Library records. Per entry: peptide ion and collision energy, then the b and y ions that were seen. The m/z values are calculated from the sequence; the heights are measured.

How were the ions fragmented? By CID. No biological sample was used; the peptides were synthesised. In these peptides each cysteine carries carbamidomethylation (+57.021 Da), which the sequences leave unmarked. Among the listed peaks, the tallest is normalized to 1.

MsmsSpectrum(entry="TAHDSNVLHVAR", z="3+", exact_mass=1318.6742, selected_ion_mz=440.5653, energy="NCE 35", ions={173.092: (0.09, "b2"), 175.119: (0.05, "y1"), 213.093: (0.05, "b4^2"), 241.645: (0.32, "y4^2"), 246.156: (0.14, "y2"), 298.187: (0.18, "y5^2"), 310.151: (0.09, "b3"), 345.224: (0.36, "y3"), 347.722: (0.05, "y6^2"), 363.164: (0.09, "b7^2"), 404.743: (0.09, "y7^2"), 419.706: (0.18, "b8^2"), 448.259: (0.05, "y8^2"), 482.283: (0.95, "y4"), 488.236: (0.23, "b9^2"), 505.773: (0.50, "y9^2"), 512.210: (0.14, "b5"), 537.770: (0.41, "b10^2"), 573.289: (0.14, "b11^2"), 574.302: (1.00, "y10^2"), 595.367: (0.27, "y5"), 609.821: (0.09, "y11^2"), 626.253: (0.09, "b6"), 725.321: (0.27, "b7"), 838.405: (0.09, "b8")})

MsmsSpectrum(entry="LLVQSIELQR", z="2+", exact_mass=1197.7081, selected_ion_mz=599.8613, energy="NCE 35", ions={175.119: (0.03, "y1"), 227.175: (0.39, "b2"), 303.178: (0.17, "y2"), 326.244: (0.20, "b3"), 329.698: (0.01, "y5^2"), 373.214: (0.03, "y6^2"), 416.262: (0.26, "y3"), 437.243: (0.08, "y7^2"), 454.302: (0.20, "b4"), 486.777: (0.84, "y8^2"), 541.334: (0.14, "b5"), 543.319: (0.09, "y9^2"), 545.304: (0.67, "y4"), 654.419: (0.15, "b6"), 658.388: (0.36, "y5"), 745.420: (1.00, "y6"), 783.461: (0.10, "b7"), 873.479: (0.80, "y7"), 896.545: (0.08, "b8"), 972.547: (0.59, "y8"), 1024.604: (0.11, "b9"), 1085.631: (0.02, "y9")})

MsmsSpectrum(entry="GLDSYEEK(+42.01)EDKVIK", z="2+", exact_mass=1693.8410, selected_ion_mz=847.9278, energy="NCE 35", ions={260.197: (0.09, "y2"), 286.140: (0.03, "b3"), 359.265: (0.10, "y3"), 373.172: (0.07, "b4"), 487.360: (0.44, "y4"), 515.793: (0.04, "y8^2"), 536.235: (0.05, "b5"), 580.314: (0.05, "y9^2"), 602.387: (0.17, "y5"), 661.846: (0.17, "y10^2"), 665.278: (0.13, "b6"), 668.799: (0.08, "b11^2"), 705.362: (1.00, "y11^2"), 718.333: (0.10, "b12^2"), 731.430: (0.28, "y6"), 762.875: (0.61, "y12^2"), 774.875: (0.03, "b13^2"), 794.320: (0.12, "b7"), 819.417: (0.04, "y13^2"), 901.535: (0.45, "y7"), 964.426: (0.20, "b8"), 1030.578: (0.54, "y8"), 1093.468: (0.15, "b9"), 1159.620: (0.62, "y9"), 1208.495: (0.45, "b10"), 1322.684: (0.17, "y10"), 1336.590: (0.19, "b11"), 1409.716: (0.06, "y11"), 1435.659: (0.69, "b12"), 1524.743: (0.05, "y12"), 1548.743: (0.59, "b13")})

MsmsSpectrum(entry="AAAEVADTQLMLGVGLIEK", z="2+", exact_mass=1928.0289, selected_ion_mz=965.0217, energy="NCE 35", ions={276.155: (0.03, "y2"), 343.161: (0.05, "b4"), 389.239: (0.13, "y3"), 442.230: (0.10, "b5"), 480.283: (0.02, "y9^2"), 502.324: (0.35, "y4"), 513.267: (0.09, "b6"), 559.345: (0.84, "y5"), 628.294: (0.07, "b7"), 651.378: (0.02, "y12^2"), 658.413: (0.24, "y6"), 708.892: (0.03, "y13^2"), 715.435: (1.00, "y7"), 729.341: (0.14, "b8"), 744.411: (0.04, "y14^2"), 793.945: (0.05, "y15^2"), 828.519: (0.50, "y8"), 857.400: (0.21, "b9"), 858.466: (0.10, "y16^2"), 893.985: (0.05, "y17^2"), 929.503: (0.16, "y18^2"), 959.559: (0.04, "y9"), 970.484: (0.05, "b10"), 1072.643: (0.43, "y10"), 1101.525: (0.26, "b11"), 1200.702: (0.22, "y11"), 1214.609: (0.51, "b12"), 1271.630: (0.15, "b13"), 1301.750: (0.17, "y12"), 1370.698: (0.56, "b14"), 1416.777: (0.18, "y13"), 1427.720: (0.27, "b15"), 1487.814: (0.21, "y14"), 1540.804: (0.12, "b16"), 1586.882: (0.11, "y15"), 1653.888: (0.11, "b17"), 1782.931: (0.04, "b18")})

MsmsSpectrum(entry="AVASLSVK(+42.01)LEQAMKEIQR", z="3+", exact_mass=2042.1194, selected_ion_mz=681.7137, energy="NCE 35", ions={242.150: (0.02, "b3"), 329.182: (0.02, "b4"), 337.203: (0.01, "y5^2"), 402.723: (0.01, "y6^2"), 438.242: (0.02, "y7^2"), 442.266: (0.03, "b5"), 502.271: (0.04, "y8^2"), 529.298: (0.02, "b6"), 545.304: (0.02, "y4"), 566.793: (0.05, "y9^2"), 620.351: (0.01, "b12^2"), 623.335: (0.06, "y10^2"), 628.366: (0.02, "b7"), 673.399: (0.07, "y5"), 708.387: (0.13, "y11^2"), 749.919: (0.01, "b14^2"), 757.922: (0.10, "y12^2"), 798.472: (0.01, "b8"), 801.438: (0.53, "y13^2"), 814.440: (0.02, "b15^2"), 857.980: (0.18, "y14^2"), 870.982: (0.01, "b16^2"), 901.496: (0.38, "y15^2"), 911.556: (0.02, "b9"), 937.014: (1.00, "y16^2")})

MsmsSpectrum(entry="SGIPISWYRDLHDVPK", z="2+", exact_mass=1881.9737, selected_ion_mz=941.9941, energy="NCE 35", ions={343.234: (0.19, "y3"), 355.198: (0.02, "b4"), 458.261: (0.08, "y4"), 468.282: (0.04, "b5"), 555.314: (0.02, "b6"), 595.320: (0.04, "y5"), 664.841: (0.05, "y10^2"), 708.404: (0.17, "y6"), 713.367: (0.06, "b12^2"), 741.393: (0.04, "b7"), 764.899: (0.04, "y12^2"), 770.881: (1.00, "b13^2"), 813.425: (0.47, "y13^2"), 820.415: (0.61, "b14^2"), 823.431: (0.05, "y7"), 868.941: (0.11, "b15^2"), 869.967: (0.03, "y14^2"), 898.478: (0.08, "y15^2"), 904.456: (0.05, "b8"), 979.532: (0.03, "y8"), 1060.557: (0.04, "b9"), 1142.595: (0.06, "y9"), 1175.584: (0.33, "b10"), 1288.668: (0.16, "b11"), 1328.675: (0.05, "y10"), 1415.707: (0.04, "y11"), 1425.727: (0.11, "b12"), 1540.754: (0.69, "b13"), 1625.844: (0.02, "y13"), 1639.823: (0.54, "b14")})

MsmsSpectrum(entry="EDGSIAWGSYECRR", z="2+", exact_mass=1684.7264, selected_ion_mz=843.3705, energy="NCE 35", ions={491.251: (0.03, "y3"), 592.767: (0.02, "y9^2"), 692.825: (0.01, "y11^2"), 721.336: (1.00, "y12^2"), 778.849: (0.07, "y13^2"), 816.352: (0.01, "b8"), 1511.622: (0.01, "b13")})

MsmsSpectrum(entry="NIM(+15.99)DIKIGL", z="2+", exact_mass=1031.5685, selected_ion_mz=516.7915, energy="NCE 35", ions={189.123: (0.09, "y2"), 228.134: (0.20, "b2"), 302.207: (0.10, "y3"), 375.170: (0.12, "b3"), 403.228: (0.14, "y7^2"), 430.302: (0.33, "y4"), 451.244: (0.10, "b8^2"), 459.770: (0.26, "y8^2"), 490.197: (0.09, "b4"), 543.386: (0.10, "y5"), 603.281: (0.29, "b5"), 658.413: (0.30, "y6"), 731.376: (0.06, "b6"), 805.449: (1.00, "y7"), 844.460: (0.20, "b7"), 901.481: (0.07, "b8")})

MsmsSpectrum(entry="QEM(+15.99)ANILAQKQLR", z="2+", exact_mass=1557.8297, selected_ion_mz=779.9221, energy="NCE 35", ions={288.203: (0.09, "y2"), 416.262: (0.36, "y3"), 544.357: (0.45, "y4"), 577.854: (0.09, "y10^2"), 651.372: (0.73, "y11^2"), 672.415: (0.55, "y5"), 703.308: (0.18, "b6"), 715.893: (0.18, "y12^2"), 743.452: (1.00, "y6"), 816.392: (0.09, "b7"), 856.536: (1.00, "y7"), 887.429: (0.09, "b8"), 969.620: (0.27, "y8"), 1083.663: (0.36, "y9"), 1154.700: (0.18, "y10")})

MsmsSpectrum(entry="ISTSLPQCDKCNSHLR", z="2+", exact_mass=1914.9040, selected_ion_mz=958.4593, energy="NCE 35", ions={389.203: (0.02, "b4"), 425.262: (0.04, "y3"), 502.287: (0.05, "b5"), 512.294: (0.03, "y4"), 595.264: (0.02, "y9^2"), 626.337: (0.05, "y5"), 659.293: (0.01, "y10^2"), 707.819: (1.00, "y11^2"), 764.361: (0.17, "y12^2"), 786.368: (0.15, "y6"), 807.877: (0.13, "y13^2"), 858.401: (0.18, "y14^2"), 871.403: (0.02, "b15^2"), 901.917: (0.12, "y15^2"), 914.463: (0.36, "y7"), 1002.456: (0.04, "b9"), 1029.489: (0.07, "y8"), 1130.551: (0.02, "b10"), 1189.520: (0.13, "y9"), 1290.582: (0.01, "b11"), 1317.579: (0.05, "y10"), 1404.625: (0.02, "b12"), 1414.631: (0.88, "y11"), 1491.657: (0.02, "b13"), 1527.715: (0.02, "y12"), 1628.716: (0.02, "b14"), 1741.800: (0.05, "b15")})

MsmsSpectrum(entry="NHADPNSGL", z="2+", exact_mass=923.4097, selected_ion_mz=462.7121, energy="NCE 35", ions={132.102: (0.04, "y1"), 189.123: (0.43, "y2"), 252.109: (0.04, "b2"), 276.155: (0.37, "y3"), 323.146: (0.06, "b3"), 325.138: (0.02, "b6^2"), 368.654: (0.15, "b7^2"), 390.198: (0.02, "y4"), 397.165: (0.90, "b8^2"), 405.691: (0.14, "y8^2"), 438.173: (1.00, "b4"), 487.251: (0.62, "y5"), 535.226: (0.04, "b5"), 602.278: (0.05, "y6"), 649.269: (0.66, "b6"), 673.315: (0.02, "y7"), 736.301: (0.91, "b7"), 793.322: (0.73, "b8")})

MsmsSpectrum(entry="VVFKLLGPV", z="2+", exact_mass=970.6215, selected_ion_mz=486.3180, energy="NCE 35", ions={199.144: (0.30, "b2"), 215.139: (0.05, "y2"), 272.160: (0.23, "y3"), 346.213: (0.02, "b3"), 385.245: (0.02, "y4"), 387.250: (0.06, "y7^2"), 427.779: (0.05, "b8^2"), 436.784: (0.03, "y8^2"), 474.307: (0.03, "b4"), 498.329: (0.01, "y5"), 587.392: (0.03, "b5"), 626.424: (0.07, "y6"), 700.476: (0.35, "b6"), 757.497: (0.05, "b7"), 773.492: (1.00, "y7"), 872.560: (0.02, "y8")})

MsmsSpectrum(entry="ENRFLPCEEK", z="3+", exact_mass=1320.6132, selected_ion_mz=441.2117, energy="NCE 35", ions={276.155: (0.02, "y2"), 330.677: (0.18, "b5^2"), 331.644: (0.83, "y5^2"), 379.203: (0.01, "b6^2"), 388.186: (0.01, "y6^2"), 405.198: (0.02, "y3"), 523.740: (0.02, "b8^2"), 547.262: (0.02, "b4"), 565.229: (0.04, "y4"), 660.346: (0.10, "b5"), 662.281: (1.00, "y5")})

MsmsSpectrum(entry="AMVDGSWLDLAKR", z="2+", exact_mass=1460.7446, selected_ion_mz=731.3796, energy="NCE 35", ions={302.153: (0.07, "b3"), 303.214: (0.11, "y2"), 358.227: (0.09, "y6^2"), 374.251: (0.18, "y3"), 417.180: (0.12, "b4"), 451.266: (0.11, "y7^2"), 474.202: (0.02, "b5"), 487.335: (0.64, "y4"), 494.782: (0.02, "y8^2"), 523.293: (0.80, "y9^2"), 561.234: (0.07, "b6"), 580.807: (0.50, "y10^2"), 602.362: (0.71, "y5"), 630.341: (1.00, "y11^2"), 644.324: (0.21, "b12^2"), 695.861: (0.36, "y12^2"), 715.446: (1.00, "y6"), 747.313: (0.25, "b7"), 860.397: (0.11, "b8"), 901.525: (0.54, "y7"), 975.424: (0.27, "b9"), 988.557: (0.38, "y8"), 1045.579: (0.59, "y9"), 1088.508: (0.07, "b10"), 1159.545: (0.07, "b11"), 1160.606: (0.54, "y10"), 1259.674: (0.20, "y11"), 1287.640: (0.05, "b12")})